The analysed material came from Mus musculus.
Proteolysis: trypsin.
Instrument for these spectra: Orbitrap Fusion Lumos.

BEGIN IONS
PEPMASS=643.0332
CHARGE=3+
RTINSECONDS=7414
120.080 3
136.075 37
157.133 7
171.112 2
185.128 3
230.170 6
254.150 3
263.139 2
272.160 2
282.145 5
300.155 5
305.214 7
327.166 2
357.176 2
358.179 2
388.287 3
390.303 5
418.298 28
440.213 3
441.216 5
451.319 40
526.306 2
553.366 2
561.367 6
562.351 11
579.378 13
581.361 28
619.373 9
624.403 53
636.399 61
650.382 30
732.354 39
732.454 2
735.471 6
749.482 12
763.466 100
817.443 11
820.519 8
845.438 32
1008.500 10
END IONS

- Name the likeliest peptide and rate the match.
  (tmtpro)-LYC(triox)IYVAIGQK(tmtpro)
ID confidence: high, 90%

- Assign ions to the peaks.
  136.075: imm. Y, 157.133: int. AI-CO, 171.112: int. VA, 185.128: int. AI, 263.139: int. YV, 305.214: cleaved tag, 390.303: a1, 418.298: b1, 451.319: y1, 553.366: a2, 561.367: y2-H2O, 562.351: y2-NH3, 579.378: y2, 581.361: b2, 619.373: y3-NH3, 636.399: y3, 732.354: b3, 732.454: y4-NH3, 749.482: y4, 817.443: a4, 820.519: y5, 845.438: b4, 1008.500: b5

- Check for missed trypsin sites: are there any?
  None present.